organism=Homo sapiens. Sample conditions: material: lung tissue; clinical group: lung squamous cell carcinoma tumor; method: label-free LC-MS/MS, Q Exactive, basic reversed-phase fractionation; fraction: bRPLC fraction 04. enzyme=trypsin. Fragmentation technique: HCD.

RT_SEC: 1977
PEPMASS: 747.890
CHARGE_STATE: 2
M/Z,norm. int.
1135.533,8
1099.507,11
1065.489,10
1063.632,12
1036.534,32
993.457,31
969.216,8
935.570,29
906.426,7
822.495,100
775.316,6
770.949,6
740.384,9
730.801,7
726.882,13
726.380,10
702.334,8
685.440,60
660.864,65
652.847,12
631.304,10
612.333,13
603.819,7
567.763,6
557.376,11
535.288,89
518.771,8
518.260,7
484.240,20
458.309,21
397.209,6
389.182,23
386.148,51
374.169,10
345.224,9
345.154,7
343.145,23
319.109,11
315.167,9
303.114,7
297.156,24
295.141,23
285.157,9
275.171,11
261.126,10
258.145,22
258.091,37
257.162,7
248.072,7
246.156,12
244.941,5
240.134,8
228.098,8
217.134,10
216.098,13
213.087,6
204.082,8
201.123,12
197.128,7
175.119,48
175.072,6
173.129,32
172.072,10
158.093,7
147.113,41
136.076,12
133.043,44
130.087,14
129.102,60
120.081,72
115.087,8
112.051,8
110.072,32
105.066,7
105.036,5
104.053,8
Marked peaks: 175.12 = y1 | 246.16 = y2 | 345.22 = y3 | 458.31 = y4 | 557.38 = y5 | 685.44 = y6 | 822.50 = y7 | 935.57 = y8 | 1063.63 = y9 | 612.33 = y10++ | 660.86 = y11++ | 158.09 = y1-NH3 | 603.82 = y10-NH3++ | 386.15 = internal PC[+57.0215]Q | 104.05 = immonium M | 110.07 = immonium H | 133.04 = immonium C(cam)
Sequence: [+43.0058]-MPC[+57.0215]QLHQVIVAR
Probability: 99%
Modifications: carbamylation on the N-terminus and carbamidomethylation on C3; Theoretical neutral mass: 1493.7595 Da; Bonds covered: 11 of 11; Species: Homo sapiens; Observed mass: 1493.765 Da